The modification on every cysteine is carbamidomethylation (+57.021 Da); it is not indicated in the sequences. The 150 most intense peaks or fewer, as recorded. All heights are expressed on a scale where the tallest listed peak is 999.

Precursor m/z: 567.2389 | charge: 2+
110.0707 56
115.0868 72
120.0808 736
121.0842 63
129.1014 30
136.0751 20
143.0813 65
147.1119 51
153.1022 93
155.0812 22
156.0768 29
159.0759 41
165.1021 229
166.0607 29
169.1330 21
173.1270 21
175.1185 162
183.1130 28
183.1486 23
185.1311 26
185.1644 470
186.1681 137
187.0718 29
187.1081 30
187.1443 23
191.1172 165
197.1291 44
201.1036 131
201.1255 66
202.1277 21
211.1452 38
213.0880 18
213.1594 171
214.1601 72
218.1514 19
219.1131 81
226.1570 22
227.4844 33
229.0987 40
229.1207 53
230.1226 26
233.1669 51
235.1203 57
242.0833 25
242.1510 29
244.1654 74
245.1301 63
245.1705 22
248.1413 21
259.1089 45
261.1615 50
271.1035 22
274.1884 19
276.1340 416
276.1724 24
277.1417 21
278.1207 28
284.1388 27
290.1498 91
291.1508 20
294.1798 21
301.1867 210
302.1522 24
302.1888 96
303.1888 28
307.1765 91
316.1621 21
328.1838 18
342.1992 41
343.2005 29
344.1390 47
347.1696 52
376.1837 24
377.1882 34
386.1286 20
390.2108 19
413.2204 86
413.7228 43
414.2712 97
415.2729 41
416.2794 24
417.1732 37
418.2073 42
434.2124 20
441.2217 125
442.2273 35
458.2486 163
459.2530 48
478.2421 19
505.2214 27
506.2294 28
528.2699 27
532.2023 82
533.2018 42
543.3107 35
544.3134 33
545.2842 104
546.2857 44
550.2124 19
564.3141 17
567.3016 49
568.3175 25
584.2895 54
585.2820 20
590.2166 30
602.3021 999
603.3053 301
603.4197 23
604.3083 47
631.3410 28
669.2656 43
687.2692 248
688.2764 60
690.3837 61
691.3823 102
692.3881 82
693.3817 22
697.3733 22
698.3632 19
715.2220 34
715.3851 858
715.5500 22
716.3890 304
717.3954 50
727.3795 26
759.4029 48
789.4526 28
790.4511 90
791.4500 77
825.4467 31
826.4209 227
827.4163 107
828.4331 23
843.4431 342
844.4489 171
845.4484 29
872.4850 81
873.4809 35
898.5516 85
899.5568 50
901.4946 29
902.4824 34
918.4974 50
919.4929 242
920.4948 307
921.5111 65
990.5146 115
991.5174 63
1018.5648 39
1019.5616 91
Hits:
* AFPMPGFDDH (0.98)
Mods: none | Source protein: Serine hydroxymethyltransferase, mitochondrial (SHMT2, Q3SZ20) | Species: Bos taurus | Precursor neutral mass: 1132.463 Da
Assigned peaks:
120.08  imm F
687.27  y6
191.12  a2
201.10  b2-H2O
219.11  b2
121.08  imm F isotope
688.28  y6 isotope
110.07  imm H
344.14  y6 2+
669.27  y6-H2O
590.22  y5
156.08  y1
271.10  y2
316.16  b3
386.13  y3
Looks chimeric with: IVEVFEIGPK (2+), giving y1 147.11, b2 213.16, y2 244.17, y3 301.19, b3 342.20, y4 414.27, y5 543.31, y6 690.38, y7 789.45, y8 918.50

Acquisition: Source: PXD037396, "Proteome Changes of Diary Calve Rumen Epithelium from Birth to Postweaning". The sample was obtained from Bos taurus. Protease: trypsin. Spectra from Q Exactive HF, fragmentation method HCD.